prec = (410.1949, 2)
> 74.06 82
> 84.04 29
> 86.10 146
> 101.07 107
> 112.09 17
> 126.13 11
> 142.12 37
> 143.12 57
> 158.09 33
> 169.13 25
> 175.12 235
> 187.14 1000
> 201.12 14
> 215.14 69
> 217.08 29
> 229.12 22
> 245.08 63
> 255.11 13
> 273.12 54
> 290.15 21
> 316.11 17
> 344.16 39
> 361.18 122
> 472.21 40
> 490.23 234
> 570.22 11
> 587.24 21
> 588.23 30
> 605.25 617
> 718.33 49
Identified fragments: {"175.12": "y1", "290.15": "y2", "361.18": "y3", "490.23": "y4", "605.25": "y5", "718.33": "y6", "215.14": "b2", "158.09": "y1-NH3", "273.12": "y2-NH3", "344.16": "y3-NH3", "472.21": "y4-H2O", "587.24": "y5-H2O", "588.23": "y5-NH3", "74.06": "a1", "187.14": "a2", "201.12": "internal LD-CO", "217.08": "internal DE-CO", "229.12": "internal LD", "245.08": "internal DE", "316.11": "internal DEA", "84.04": "Imm-E-H2O", "86.10": "Imm-L/I", "112.09": "Imm-R-NH3"}
Assignment: TLDEADR
Assignment confidence: almost certain, 99%
Calculated monoisotopic mass: 818.3770 Da; Mass error: -2.2 ppm; Intensity explained: 92%; Cleavage: one end was not made by the enzyme; Residues whose order the peaks leave open: none

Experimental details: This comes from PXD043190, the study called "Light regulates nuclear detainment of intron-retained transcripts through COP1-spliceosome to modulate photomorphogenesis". The sample was prepared from Arabidopsis thaliana. Recorded for this sample: genotype: DCS2 overexpression (YFP tag); treatment: immunoprecipitation bait DCS2 (YFP tag). Peptides were produced with trypsin as the protease. MS instrument: Orbitrap Fusion | fragmentation: HCD.